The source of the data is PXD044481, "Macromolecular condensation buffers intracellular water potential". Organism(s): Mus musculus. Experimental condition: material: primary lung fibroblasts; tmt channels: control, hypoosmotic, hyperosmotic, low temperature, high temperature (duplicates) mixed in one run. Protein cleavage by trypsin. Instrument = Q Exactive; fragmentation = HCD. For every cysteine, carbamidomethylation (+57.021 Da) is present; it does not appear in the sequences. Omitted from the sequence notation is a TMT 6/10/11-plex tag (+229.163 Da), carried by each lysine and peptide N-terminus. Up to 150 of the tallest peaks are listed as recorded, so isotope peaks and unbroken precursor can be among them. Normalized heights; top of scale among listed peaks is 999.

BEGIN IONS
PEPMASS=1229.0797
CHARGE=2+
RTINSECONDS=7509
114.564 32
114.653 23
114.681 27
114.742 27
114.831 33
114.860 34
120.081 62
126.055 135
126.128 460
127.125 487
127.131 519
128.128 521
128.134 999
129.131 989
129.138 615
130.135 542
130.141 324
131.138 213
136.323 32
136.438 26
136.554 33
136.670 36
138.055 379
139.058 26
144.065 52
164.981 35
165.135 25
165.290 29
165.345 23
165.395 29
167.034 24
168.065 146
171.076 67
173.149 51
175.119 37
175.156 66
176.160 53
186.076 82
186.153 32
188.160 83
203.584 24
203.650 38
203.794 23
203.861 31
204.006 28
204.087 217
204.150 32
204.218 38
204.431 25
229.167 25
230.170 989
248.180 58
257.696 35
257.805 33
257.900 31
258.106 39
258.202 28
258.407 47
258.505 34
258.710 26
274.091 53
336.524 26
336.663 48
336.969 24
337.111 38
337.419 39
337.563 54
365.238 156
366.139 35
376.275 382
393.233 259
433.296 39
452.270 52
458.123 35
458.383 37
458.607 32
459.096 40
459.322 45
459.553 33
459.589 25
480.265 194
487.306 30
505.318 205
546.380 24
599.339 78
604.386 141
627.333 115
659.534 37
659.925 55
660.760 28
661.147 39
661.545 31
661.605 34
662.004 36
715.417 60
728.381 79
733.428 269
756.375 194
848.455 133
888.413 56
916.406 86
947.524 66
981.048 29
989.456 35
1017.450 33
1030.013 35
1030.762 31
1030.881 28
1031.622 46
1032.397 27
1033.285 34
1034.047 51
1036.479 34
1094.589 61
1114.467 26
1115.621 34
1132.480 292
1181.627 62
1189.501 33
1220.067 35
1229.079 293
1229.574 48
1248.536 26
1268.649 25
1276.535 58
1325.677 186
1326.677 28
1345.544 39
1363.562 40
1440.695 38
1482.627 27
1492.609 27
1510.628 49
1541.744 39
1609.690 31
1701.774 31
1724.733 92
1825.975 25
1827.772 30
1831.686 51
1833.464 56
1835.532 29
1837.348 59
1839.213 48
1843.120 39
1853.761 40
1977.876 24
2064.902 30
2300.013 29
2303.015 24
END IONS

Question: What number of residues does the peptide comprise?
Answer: 17 residues long.

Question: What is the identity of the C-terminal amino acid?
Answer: Lysine, K.

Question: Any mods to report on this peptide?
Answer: No, there is none to report.

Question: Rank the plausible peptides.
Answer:
1. YSFECTDGSSFVDEVEK [very strong, 99%]

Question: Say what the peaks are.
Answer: 120.081 (imm(F)), 126.128 (tag reporter), 127.125 (tag reporter), 127.131 (tag reporter), 128.128 (tag reporter), 128.134 (tag reporter), 129.131 (tag reporter), 129.138 (tag reporter), 130.135 (tag reporter), 130.141 (tag reporter), 131.138 (tag reporter), 230.170 (cleaved tag), 365.238 (a1), 376.275 (y1), 393.233 (b1), 452.270 (a2), 480.265 (b2), 487.306 (y2-18), 505.318 (y2), 599.339 (a3), 604.386 (y3), 627.333 (b3), 715.417 (y4-18), 728.381 (a4), 733.428 (y4), 756.375 (b4), 848.455 (y5), 888.413 (a5), 916.406 (b5), 947.524 (y6), 989.456 (y15^2), 1017.450 (b6), 1094.589 (y7), 1114.467 (b7-18), 1132.480 (b7), 1181.627 (y8), 1189.501 (b8), 1220.067 (precursor-18^2), 1229.079 (precursor^2), 1229.574 (precursor^2 isotope), 1248.536 (a9), 1268.649 (y9), 1276.535 (b9), 1325.677 (y10), 1326.677 (y10 isotope), 1345.544 (b10-18), 1363.562 (b10), 1440.695 (y11), 1510.628 (b11), 1541.744 (y12), 1609.690 (b12), 1701.774 (y13), 1724.733 (b13), 1853.761 (b14), 1977.876 (y15)